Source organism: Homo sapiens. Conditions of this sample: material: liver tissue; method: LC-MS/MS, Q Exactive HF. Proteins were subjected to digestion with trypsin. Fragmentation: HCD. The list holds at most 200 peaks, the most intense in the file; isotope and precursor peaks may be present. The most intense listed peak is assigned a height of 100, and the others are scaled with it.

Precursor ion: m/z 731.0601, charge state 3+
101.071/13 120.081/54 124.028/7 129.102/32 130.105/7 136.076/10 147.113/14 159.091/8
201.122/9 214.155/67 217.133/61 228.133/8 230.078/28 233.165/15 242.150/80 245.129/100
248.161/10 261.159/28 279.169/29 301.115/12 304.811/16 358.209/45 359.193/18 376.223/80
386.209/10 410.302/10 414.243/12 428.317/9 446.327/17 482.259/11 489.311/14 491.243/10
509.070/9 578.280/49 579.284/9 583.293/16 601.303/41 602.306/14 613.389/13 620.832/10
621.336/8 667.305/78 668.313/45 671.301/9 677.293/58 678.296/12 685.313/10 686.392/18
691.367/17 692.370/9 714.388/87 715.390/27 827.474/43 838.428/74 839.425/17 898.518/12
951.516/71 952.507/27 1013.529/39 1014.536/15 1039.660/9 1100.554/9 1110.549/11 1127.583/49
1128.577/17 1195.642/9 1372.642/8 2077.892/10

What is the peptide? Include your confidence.
[+43.0058]-RQATTIIADNIIFLSDQTK (prob. 99%)

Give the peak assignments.
b6	714.388
y3	376.223
y7	838.428
y8	951.516
Imm-F	120.081
y5	578.280
b10	1127.583
y3-H2O	358.209
b7	827.474
b5	601.303
b9	1013.529
y1-H2O	129.102
internal IF	261.159
internal DN	230.078
b6 M+1	715.390
y3-NH3	359.193
a6	686.392
y7 M+1	839.425
y6	691.367
b10 M+1	1128.577
b5-H2O	583.293
b9 M+1	1014.536
internal IF-CO	233.165
b5 M+1	602.306
y1	147.113
Imm-Q	101.071
internal ADN	301.115
b7++	414.243
b8	898.518
b10-NH3	1110.549
b11++	620.832
y4	491.243
y2	248.161
internal LS	201.122
y5 M+1	579.284
y6 M+1	692.370
b11++ M+1	621.336
internal NI	228.133
y1-H2O M+1	130.105